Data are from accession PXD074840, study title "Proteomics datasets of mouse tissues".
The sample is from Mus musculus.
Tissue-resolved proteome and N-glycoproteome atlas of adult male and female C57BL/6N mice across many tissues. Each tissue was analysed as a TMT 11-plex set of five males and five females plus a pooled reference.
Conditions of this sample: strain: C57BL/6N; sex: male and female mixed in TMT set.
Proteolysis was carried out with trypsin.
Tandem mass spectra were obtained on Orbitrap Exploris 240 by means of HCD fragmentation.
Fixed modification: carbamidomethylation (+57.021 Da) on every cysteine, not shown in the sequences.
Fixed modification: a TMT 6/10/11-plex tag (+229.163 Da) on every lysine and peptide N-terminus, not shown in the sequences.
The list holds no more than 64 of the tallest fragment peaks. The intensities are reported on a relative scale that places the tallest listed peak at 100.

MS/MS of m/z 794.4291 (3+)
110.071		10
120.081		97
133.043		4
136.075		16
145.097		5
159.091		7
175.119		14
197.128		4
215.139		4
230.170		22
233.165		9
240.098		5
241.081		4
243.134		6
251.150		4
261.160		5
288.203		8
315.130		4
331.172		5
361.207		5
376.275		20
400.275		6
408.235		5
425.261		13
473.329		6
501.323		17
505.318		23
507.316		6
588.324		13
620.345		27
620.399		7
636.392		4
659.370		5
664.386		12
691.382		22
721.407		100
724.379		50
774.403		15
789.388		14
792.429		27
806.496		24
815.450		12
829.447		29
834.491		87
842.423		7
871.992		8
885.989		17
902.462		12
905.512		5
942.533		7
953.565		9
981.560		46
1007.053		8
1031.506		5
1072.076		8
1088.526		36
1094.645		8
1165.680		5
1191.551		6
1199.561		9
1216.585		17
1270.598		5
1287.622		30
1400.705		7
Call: GLTYGIFIAQGEQWYHLR
Conf.: highly likely
Formula: C110[13C]4H166N27[15N]O28 | Explained intensity: 67% | Protein match: Sterol 26-hydroxylase, mitochondrial (Cyp27a1, Q9DBG1) | Observed mass: 2380.265 Da
Labelled peaks:
175.119	y1
288.203	y2
425.261	y3
588.324	y4
774.403	y5
902.462	y6
1031.506	y7
1088.526	y8
1216.585	y9
1287.622	y10
1400.705	y11
400.275	b2
501.323	b3
664.386	b4
721.407	b5
834.491	b6
981.560	b7
1094.645	b8
1165.680	b9
408.235	y3-NH3
1199.561	y9-NH3
1270.598	y10-NH3
473.329	a3
636.392	a4
806.496	a6
953.565	a7
197.128	internal LT-H2O
215.139	internal LT
233.165	internal IF-CO
251.150	internal HL
261.160	internal IF
315.130	internal QGE
110.071	H immonium
120.081	F immonium
136.075	Y immonium
159.091	W immonium
230.170	cleaved tag